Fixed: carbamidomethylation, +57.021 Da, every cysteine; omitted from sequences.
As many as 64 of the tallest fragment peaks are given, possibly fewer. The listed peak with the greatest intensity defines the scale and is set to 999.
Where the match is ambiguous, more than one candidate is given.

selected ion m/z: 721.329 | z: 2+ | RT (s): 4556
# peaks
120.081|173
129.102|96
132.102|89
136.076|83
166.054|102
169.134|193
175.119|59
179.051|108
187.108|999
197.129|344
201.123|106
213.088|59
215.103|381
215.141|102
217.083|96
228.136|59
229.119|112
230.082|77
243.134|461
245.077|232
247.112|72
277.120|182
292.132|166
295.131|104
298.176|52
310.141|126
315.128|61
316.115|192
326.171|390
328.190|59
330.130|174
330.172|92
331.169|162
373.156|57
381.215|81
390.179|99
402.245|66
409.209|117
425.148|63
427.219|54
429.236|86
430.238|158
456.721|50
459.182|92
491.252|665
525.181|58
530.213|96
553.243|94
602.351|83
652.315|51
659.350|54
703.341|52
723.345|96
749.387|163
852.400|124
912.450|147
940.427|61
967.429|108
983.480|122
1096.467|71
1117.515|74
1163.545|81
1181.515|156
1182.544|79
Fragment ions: y1 +L (132.102), y5 (602.351), y6 +M[Oxidation] (749.387), y7 +Y (912.450), y8 +A (983.480), b2 +DV (215.103), b3 +D (330.130), b5 +EA (530.213), b10 (1181.515), y2-H2O (243.134), b10-CH4SO (1117.515), a2 (187.108), int DEA (316.115), int M[Oxidation]NK (390.179), int YM[Oxidation]N (425.148), int YM[Oxidation]NK (553.243), immonium Y (136.076)
Candidates, best first:
#1 DVDEAYM[Oxidation]NKVEL, secure, 99%
PTMs: oxidation on M7; Monoisotopic mass: 1440.6443 Da; Cleavages seen: 8 of 11; Protein match: Keratin, type II cytoskeletal 8 (krt8, Q6NWF6); Taxon: Danio rerio; Order not shown by the fragments: D1-V2, N8-V10

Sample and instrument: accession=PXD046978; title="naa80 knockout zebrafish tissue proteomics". The analysed material came from Danio rerio. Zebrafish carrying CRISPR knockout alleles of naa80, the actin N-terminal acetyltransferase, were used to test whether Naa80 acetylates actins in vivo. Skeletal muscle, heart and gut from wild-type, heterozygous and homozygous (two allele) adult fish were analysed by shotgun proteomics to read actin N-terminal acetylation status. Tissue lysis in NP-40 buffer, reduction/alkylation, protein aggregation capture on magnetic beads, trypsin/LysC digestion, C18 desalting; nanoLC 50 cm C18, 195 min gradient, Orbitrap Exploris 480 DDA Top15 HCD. Sample conditions: material: gut; genotype: wild type. The digest was prepared with trypsin. Which instrument and fragmentation? Orbitrap Exploris 480 and HCD.